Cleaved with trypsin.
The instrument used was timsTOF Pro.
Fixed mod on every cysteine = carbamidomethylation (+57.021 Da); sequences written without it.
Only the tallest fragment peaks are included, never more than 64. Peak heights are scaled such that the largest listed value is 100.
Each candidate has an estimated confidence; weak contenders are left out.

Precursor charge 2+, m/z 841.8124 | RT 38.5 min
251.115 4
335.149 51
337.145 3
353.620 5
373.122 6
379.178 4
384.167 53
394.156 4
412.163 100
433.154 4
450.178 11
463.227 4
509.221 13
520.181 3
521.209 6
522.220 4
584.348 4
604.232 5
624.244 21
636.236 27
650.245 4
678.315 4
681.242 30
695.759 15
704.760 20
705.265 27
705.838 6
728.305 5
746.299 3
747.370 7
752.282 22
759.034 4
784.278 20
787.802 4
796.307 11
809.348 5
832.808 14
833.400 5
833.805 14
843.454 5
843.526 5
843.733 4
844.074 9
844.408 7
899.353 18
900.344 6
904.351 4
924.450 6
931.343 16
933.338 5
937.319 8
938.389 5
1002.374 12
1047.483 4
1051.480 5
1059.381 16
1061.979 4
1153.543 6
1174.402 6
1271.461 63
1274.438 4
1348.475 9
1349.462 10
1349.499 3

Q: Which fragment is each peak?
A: [(335.149, "y2"), (450.178, "y3"), (521.209, "y4"), (681.242, "y5"), (752.282, "y6"), (899.353, "y7"), (1059.381, "y8"), (1174.402, "y9"), (1271.461, "y10"), (636.236, "y10++"), (704.760, "y11++"), (412.163, "b3"), (509.221, "b4"), (624.244, "b5"), (784.278, "b6"), (931.343, "b7"), (1002.374, "b8"), (1348.475, "b11"), (433.154, "y3-NH3"), (695.759, "y11-H2O++"), (394.156, "b3-H2O"), (384.167, "a3"), (832.808, "parent-H2O++"), (705.265, "y11++ 13C")]

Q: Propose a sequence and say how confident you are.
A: (pyro)-QYHPDCFACADCR
Posterior probability: 99%

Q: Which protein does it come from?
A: LIM zinc-binding domain-containing protein (EDS130_LOCUS15641, A0A814HVL4, Adineta ricciae), residues 24 to 36; number of other genes with the same peptide: 5.

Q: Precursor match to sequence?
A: Computed m/z 841.8109, giving +1.8 ppm error.

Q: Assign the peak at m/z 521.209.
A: The m/z 521.209 peak is y4, meaning the last 4 residues (ADCR), charge 1+.

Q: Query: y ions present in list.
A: y2, y3, y4, y5, y6, y7, y8, y9, y10 and y11.